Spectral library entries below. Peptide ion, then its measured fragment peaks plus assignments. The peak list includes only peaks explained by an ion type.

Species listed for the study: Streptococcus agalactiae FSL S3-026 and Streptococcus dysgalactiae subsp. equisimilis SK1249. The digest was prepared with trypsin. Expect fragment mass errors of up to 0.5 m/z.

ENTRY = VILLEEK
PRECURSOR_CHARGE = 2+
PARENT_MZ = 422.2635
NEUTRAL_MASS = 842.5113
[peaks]
picco 185.08: 22 [a(2)]
picco 213.06: 31 [b(2)]
picco 276.07: 3 [y(2)]
picco 326.18: 6 [b(3)]
picco 405.18: 3 [y(3)]
picco 406.23: 1 [y(3) M+1]
picco 439.29: 2 [b(4)]
picco 518.31: 8 [y(4)]
picco 519.37: 1 [y(4) M+1]
picco 568.44: 3 [b(5)]
picco 631.38: 100 [y(5)]
picco 632.35: 24 [y(5) M+1]
picco 744.50: 2 [y(6)]
Chance of being right: 0.99